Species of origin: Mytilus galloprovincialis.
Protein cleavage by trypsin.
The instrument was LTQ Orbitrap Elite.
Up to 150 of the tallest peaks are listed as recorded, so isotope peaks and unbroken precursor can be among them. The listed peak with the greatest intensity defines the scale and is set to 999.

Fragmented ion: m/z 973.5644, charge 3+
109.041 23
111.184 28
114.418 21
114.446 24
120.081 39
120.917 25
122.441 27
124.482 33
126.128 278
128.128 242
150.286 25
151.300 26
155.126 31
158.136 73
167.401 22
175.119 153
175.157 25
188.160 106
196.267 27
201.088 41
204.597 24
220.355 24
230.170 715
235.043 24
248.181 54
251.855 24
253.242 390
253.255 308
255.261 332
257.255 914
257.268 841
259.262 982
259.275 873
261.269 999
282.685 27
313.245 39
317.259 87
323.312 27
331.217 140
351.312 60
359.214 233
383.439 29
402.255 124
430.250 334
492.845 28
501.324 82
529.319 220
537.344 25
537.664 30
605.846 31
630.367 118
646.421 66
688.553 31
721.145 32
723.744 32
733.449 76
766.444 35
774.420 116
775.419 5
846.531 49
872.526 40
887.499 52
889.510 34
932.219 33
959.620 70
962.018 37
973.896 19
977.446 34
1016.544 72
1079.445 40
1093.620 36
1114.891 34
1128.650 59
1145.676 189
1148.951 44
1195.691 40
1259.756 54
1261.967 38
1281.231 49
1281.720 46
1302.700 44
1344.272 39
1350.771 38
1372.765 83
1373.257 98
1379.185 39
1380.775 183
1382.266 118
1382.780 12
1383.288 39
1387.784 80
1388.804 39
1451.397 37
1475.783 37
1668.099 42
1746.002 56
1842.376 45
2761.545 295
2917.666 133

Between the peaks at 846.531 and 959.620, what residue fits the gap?
The interval measures 113.089 and matches leucine or isoleucine (L/I), residue mass 113.084.

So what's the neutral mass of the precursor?
2917.671 Da, i.e. (m/z − 1.00728) × 3.

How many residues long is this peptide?
21 residues.

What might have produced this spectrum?
[TMT6plex]-EAVTSGLETGK[TMT6plex]EIGELLSNK[TMT6plex]R
How sure: near certain
Other candidates: n/a

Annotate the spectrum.
230.17 intact tag
430.25 b2
126.13 tag reporter
128.13 tag reporter
359.21 b1
529.32 b3
1145.68 y8
175.12 y1
331.22 a1
402.26 a2
630.37 b4
774.42 b6
501.32 a3
733.45 y4
1016.54 b8
959.62 y6
646.42 y3
1128.65 y8-NH3
887.50 b7
846.53 y5
1195.69 y18++
1093.62 b17++
766.44 b11++
775.42 b6 13C

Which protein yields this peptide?
Uncharacterized protein (MGAL_10B050894, A0A8B6H2S7), residues 66 to 86.